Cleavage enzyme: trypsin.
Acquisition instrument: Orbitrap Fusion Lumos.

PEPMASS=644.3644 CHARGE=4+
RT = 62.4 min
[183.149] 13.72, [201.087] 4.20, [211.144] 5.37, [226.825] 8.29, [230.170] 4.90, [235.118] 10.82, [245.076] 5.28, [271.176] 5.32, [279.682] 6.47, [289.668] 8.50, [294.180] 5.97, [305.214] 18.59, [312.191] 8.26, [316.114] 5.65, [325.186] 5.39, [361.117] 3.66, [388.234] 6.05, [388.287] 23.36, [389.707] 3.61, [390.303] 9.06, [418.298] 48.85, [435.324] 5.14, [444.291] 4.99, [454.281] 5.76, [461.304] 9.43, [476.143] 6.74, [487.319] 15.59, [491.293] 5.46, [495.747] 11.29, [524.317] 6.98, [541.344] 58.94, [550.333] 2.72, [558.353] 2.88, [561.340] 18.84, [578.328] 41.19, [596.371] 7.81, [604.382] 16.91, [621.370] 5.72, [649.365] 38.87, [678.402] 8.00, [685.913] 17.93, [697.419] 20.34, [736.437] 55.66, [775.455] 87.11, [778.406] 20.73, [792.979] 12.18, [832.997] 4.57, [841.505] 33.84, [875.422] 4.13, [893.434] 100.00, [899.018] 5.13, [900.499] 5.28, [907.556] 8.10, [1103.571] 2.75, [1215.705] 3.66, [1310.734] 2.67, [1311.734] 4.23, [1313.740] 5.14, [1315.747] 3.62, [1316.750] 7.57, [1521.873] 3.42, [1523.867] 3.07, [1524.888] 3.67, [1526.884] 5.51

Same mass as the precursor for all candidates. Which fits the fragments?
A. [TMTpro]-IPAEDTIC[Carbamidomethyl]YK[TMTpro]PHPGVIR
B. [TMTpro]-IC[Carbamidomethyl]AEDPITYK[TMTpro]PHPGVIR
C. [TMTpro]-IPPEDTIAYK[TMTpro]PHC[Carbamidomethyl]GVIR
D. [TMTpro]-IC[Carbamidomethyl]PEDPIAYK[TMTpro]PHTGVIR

B, sequence [TMTpro]-IC[Carbamidomethyl]AEDPITYK[TMTpro]PHPGVIR. A count of matched b and y ions gives 10 for A, 21 for B, 2 for C and 3 for D.

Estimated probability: 99%
What each peak is: internal-PI-CO = 183.149; internal-AE = 201.087; internal-PI = 211.144; internal-PH = 235.118; internal-ED = 245.076; y5^2 = 271.176; internal-PIT-H2O = 294.180; cleaved tag = 305.214; internal-PIT = 312.191; internal-AED = 316.114; internal-C[Carbamidomethyl]AE = 361.117; y7^2 = 388.234; a1 = 390.303; b1 = 418.298; y4 = 444.291; internal-C[Carbamidomethyl]AED = 476.143; y10^3 = 491.293; y5-NH3 = 524.317; y5 = 541.344; a2 = 550.333; y12^3 = 561.340; b2 = 578.328; internal-YK[TMTpro] = 596.371; y8^2 = 604.382; a3 = 621.370; b3 = 649.365; y6 = 678.402; y9^2 = 685.913; internal-TYK[TMTpro] = 697.419; y10^2 = 736.437; y7 = 775.455; b4 = 778.406; y11^2 = 792.979; y12-NH3^2 = 832.997; y12^2 = 841.505; b5-H2O = 875.422; b5 = 893.434; y13^2 = 899.018; b10^2 = 900.499; internal-PITYK[TMTpro] = 907.556; b7 = 1103.571